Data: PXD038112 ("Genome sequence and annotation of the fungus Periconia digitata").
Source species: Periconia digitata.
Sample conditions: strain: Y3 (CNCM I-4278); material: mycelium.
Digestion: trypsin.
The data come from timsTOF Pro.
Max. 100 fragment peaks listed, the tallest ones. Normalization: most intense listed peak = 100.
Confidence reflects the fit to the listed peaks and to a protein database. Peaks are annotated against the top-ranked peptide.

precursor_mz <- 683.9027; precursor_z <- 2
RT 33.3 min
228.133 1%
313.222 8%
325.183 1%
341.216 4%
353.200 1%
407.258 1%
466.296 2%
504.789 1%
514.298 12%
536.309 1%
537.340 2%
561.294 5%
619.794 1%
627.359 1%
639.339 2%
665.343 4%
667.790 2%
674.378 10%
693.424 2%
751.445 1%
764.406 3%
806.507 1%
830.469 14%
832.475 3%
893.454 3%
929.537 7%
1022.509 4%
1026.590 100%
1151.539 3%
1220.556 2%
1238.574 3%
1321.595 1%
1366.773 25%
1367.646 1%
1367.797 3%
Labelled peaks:
228.133	b3
313.222	a4
325.183	internal GGIP
341.216	b4
466.296	internal PVGVI
504.789	y10-H2O(2+)
537.340	b6
561.294	y5
627.359	y13(2+)
674.378	y6
693.424	b8
806.507	b9
830.469	y8
929.537	y9
1026.590	y10
Interpretation: LGGIPVGVIGVETR - 0.99
Calculated mass: 1365.7980 Da; Mass error: -5.2 ppm; Source protein: Acetyl-CoA carboxylase (PDIGIT_LOCUS14236, A0A9W4UQD9); Taxon: Periconia digitata; Precursor neutral mass: 1365.791 Da